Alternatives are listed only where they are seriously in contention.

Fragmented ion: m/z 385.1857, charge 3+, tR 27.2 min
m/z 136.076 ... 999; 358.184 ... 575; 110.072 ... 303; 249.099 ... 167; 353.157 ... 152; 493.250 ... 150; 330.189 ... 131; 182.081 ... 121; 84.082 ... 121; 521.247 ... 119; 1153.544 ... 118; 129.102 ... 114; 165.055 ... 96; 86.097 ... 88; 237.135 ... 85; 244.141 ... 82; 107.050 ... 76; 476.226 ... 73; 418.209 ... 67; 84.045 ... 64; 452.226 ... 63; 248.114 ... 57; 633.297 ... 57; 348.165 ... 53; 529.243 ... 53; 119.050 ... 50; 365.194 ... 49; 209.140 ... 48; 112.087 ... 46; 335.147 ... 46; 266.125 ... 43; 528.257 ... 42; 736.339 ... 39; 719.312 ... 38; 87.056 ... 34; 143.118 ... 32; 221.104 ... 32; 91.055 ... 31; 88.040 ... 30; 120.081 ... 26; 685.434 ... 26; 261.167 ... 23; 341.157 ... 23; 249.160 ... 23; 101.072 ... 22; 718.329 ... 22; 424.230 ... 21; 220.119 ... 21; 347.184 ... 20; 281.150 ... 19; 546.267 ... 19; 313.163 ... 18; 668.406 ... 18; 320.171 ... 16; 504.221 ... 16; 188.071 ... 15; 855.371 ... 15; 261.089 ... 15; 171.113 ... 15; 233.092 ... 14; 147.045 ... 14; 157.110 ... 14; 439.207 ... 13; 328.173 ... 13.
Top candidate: RSNYSQHVY 99%
Modifications: none | Precursor mass error: +3.5 ppm | Bonds covered: 7 of 8 | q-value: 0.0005 | Protein: Zinc finger protein Rlf (RLF, Q13129) | Residues: 1458-1466 | Species: Homo sapiens | Observed mass: 1152.535 Da | Residues whose order the peaks leave open: R1-S2
Ion assignments: y1 = 182.081; y2 = 281.150; y3 = 418.209; y4 = 546.267; y5 = 633.297; y6 3+ = 266.125; b2 = 244.141; b3 = 358.184; b4 = 521.247; b6 = 736.339; y4-H2O = 528.257; y4-NH3 = 529.243; b3-NH3 = 341.157; b4-NH3 = 504.221; b6-H2O = 718.329; b6-NH3 = 719.312; a3 = 330.189; a4 = 493.250; precursor = 1153.544; internal HV-CO = 209.140; internal HV = 237.135; internal SQH-H2O = 335.147; internal SQH = 353.157; internal QHV = 365.194; internal SQHV = 452.226; imm(Q-NH3) = 84.045; imm(N) = 87.056; imm(Q) = 101.072; imm(H) = 110.072; imm(R-NH3) = 112.087; imm(Y) = 136.076

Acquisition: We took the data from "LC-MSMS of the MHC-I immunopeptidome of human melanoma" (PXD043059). Sampled organism(s): Homo sapiens. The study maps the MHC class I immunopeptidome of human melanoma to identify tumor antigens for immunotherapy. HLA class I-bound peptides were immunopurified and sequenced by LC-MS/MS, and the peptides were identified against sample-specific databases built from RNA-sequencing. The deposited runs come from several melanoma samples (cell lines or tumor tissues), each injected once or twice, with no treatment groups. Sample details: extract: MHC class I immunoprecipitated peptides. The workflow contained no protease digestion step. The mass spectrometer used for acquisition was orbitrap.